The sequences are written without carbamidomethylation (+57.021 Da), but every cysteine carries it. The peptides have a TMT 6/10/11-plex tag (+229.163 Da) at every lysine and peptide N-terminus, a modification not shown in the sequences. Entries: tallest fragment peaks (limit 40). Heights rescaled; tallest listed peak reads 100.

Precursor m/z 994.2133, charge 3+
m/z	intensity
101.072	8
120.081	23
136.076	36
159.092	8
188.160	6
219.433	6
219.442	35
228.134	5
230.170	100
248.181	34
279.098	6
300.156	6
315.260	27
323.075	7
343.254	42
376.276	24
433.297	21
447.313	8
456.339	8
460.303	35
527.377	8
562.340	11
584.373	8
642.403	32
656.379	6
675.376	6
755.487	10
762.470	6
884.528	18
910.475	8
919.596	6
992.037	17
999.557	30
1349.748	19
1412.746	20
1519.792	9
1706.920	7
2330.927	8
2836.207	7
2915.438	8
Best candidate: ILADLEDYLNELWEDKEGK
Certainty: confident
Explained intensity: 67% | Cleavages seen: 12 of 18 | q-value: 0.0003 | Measured neutral mass: 2979.618 Da | Order taken from the database: Y8-L12, W13-D15
Labelled peaks:
101.072	8	?
120.081	23	?
136.076	36	imm(Y)
159.092	8	imm(W)
188.160	6	?
219.433	6	?
219.442	35	?
228.134	5	internal LN
230.170	100	intact tag
248.181	34	?
279.098	6	internal DY
300.156	6	internal LAD
315.260	27	a1
323.075	7	?
343.254	42	b1
376.276	24	y1
433.297	21	y2
447.313	8	?
456.339	8	b2
460.303	35	y4^2
527.377	8	b3
562.340	11	y3
584.373	8	?
642.403	32	b4
656.379	6	?
675.376	6	y7^2
755.487	10	b5
762.470	6	?
884.528	18	b6
910.475	8	?
919.596	6	y4
992.037	17	?
999.557	30	b7
1349.748	19	y7
1412.746	20	?
1519.792	9	?
1706.920	7	?
2330.927	8	?
2836.207	7	?
2915.438	8	?

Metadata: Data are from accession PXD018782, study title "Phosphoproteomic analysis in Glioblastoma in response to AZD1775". Sampled organism(s): Homo sapiens. Protease: trypsin. Fragmentation | HCD.